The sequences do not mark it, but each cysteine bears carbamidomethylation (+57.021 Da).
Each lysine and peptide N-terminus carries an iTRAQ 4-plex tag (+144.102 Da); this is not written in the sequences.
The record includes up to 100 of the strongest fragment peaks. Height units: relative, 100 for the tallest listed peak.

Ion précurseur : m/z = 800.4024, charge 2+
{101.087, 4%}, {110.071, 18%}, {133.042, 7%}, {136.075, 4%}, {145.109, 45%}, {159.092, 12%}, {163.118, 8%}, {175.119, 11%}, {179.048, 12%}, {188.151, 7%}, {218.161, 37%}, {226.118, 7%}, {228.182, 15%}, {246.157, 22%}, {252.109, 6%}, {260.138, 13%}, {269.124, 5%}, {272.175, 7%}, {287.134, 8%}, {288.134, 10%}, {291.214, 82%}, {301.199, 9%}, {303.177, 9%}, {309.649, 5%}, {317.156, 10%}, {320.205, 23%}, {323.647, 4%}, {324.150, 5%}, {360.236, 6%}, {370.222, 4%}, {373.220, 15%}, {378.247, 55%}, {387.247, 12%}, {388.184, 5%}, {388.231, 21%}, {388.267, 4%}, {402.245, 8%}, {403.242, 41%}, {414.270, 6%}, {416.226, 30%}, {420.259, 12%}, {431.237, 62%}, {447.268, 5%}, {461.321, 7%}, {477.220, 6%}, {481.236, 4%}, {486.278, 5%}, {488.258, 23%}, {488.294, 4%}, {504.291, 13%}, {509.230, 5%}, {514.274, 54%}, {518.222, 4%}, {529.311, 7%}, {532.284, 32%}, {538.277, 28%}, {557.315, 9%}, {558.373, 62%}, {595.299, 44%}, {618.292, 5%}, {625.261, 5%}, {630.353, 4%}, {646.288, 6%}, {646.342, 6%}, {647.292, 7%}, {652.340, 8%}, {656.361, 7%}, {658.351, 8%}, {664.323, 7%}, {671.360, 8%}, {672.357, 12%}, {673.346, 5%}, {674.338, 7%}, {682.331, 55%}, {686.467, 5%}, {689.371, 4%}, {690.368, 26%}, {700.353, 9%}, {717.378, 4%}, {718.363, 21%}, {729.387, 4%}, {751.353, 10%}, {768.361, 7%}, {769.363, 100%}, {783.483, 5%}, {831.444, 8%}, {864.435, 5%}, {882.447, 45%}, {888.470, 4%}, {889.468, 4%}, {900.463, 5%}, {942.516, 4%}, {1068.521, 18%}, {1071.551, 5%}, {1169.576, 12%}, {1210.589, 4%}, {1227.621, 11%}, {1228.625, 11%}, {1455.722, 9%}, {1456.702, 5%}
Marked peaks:
291.214  y1 +K
378.247  y2 +S
538.277  y3 +C
595.299  y4 +G
682.331  y5 +S
769.363  y6 +S
882.447  y7 +I
1068.521  y8 +W
1169.576  y9 +T
246.157  b1 +T
303.177  b2 +G
431.237  b3 +Q
532.284  b4 +T
718.363  b5 +W
831.444  b6 +I
360.236  y2-H2O
664.323  y5-H2O
751.353  y6-H2O
864.435  y7-H2O
514.274  b4-H2O
700.353  b5-H2O
900.463  b7-H2O
218.161  a1
403.242  a3
504.291  a4
690.368  a5
260.138  TW-CO internal
269.124  GQT-H2O internal
287.134  GQT internal
288.134  TW internal
133.042  imm. C(cam)
159.092  imm. W
145.109  whole tag
Possible sequences:
#1 TGQTWISSGCSK, probability 99%
Precursor mass error: -4.0 ppm; Intensity explained: 61%; Bond coverage: 11 of 11; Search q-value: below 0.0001; Precursor neutral mass: 1598.790 Da

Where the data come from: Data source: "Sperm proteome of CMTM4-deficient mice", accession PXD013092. Sample origin: Mus musculus. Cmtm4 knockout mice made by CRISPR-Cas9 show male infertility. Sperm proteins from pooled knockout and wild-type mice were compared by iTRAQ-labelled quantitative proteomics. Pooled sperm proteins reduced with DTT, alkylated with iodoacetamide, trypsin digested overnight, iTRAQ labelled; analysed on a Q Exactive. Experimental condition: material: sperm; itraq mix: Cmtm4 knockout and wild type. Peptides were generated by digestion with trypsin. Data acquired on Q Exactive.